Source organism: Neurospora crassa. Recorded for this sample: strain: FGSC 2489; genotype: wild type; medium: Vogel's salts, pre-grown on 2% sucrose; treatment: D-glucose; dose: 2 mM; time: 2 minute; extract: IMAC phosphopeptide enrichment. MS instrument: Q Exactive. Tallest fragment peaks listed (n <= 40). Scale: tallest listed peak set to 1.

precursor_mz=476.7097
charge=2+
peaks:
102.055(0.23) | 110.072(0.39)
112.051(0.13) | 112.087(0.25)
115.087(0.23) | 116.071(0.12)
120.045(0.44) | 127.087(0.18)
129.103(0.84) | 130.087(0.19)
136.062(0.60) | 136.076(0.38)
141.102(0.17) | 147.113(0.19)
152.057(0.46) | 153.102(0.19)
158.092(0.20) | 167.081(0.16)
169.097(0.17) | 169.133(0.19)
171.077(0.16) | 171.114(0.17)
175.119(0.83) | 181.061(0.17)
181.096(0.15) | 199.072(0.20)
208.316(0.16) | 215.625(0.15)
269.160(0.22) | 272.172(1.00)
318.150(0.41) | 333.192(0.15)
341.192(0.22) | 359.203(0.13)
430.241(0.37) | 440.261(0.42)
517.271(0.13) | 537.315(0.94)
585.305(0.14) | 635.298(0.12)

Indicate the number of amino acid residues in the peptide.
Peptide length = 8 residues.

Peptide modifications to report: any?
Yes. Reportable: phosphorylation on S6.

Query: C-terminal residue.
R (arginine).

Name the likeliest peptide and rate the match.
ESTPVS[+79.9663]PR
Confidence: 0.99

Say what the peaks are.
a1 at 102.055; imm R-17 at 112.087; y1-17 at 158.092; y1 at 175.119; b2-18 at 199.072; y5-98(2+) at 269.160; y2 at 272.172; y5(2+) at 318.150; y3-98 at 341.192; y4-98 at 440.261; y5-98 at 537.315; y5 at 635.298

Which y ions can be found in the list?
y1, y2 and y5.

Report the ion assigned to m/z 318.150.
m/z 318.150 corresponds to y5(2+), i.e. the last 5 residues (PVSPR), charge 2+.

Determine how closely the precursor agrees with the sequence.
m/z (calc) = 476.7104; error = -1.5 ppm.